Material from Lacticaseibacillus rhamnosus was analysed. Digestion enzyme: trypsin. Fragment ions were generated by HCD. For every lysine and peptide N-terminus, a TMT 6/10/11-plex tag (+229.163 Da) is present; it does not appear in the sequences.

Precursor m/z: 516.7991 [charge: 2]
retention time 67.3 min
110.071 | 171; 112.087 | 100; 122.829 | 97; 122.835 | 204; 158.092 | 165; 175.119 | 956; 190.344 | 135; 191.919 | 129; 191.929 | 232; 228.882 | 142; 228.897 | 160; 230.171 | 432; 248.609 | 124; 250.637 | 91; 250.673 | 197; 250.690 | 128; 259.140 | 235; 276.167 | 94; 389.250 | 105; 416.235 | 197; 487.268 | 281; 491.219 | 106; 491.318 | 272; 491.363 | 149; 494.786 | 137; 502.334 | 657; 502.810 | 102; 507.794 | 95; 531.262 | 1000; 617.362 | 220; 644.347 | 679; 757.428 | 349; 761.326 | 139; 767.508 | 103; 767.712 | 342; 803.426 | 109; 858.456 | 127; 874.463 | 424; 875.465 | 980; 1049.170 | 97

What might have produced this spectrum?
ADDLLTR
Posterior probability: 99%

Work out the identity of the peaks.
{"112.09": "imm. R-NH3", "158.09": "y1-NH3", "175.12": "y1", "230.17": "intact tag", "259.14": "y2-NH3", "276.17": "y2", "389.25": "y3", "416.24": "b2", "502.33": "y4", "507.79": "precursor-H2O²⁺", "531.26": "b3", "617.36": "y5", "644.35": "b4", "757.43": "b5"}

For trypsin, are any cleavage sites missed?
No missed sites.